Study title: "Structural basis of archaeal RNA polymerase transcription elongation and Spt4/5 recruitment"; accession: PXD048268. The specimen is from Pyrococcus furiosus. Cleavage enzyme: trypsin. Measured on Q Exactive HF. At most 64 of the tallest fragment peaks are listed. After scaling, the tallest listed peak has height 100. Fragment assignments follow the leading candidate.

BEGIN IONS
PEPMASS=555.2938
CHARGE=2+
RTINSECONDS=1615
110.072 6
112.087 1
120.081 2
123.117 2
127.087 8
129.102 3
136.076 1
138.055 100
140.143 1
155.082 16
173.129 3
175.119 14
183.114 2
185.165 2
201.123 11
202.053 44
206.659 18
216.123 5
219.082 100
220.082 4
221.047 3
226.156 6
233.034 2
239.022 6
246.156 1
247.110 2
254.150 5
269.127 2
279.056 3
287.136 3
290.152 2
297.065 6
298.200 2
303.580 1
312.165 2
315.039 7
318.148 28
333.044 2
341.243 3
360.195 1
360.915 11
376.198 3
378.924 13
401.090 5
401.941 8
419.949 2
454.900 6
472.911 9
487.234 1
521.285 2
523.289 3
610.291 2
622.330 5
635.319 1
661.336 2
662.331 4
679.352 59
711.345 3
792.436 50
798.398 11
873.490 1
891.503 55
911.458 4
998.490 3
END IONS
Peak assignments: b2 219.082; y6 679.352; y8 891.503; y7 792.436; b3 318.148; b2-64 155.082; y1 175.119; y5 622.330; b3-64 254.150; y6-17 662.331; internal GTQ 287.136; p-64^2 523.289; y3-17 376.198; imm. F 120.081; a3 290.152; internal M[Oxidation]V 247.110; y4 521.285; y6-18 661.336; imm. R-17 112.087; internal M[Oxidation]VI 360.195; y8-18 873.490; y2 246.156
Top candidate: AM[Oxidation]VIGTQFAR, 0.99
Error: +2.8 ppm | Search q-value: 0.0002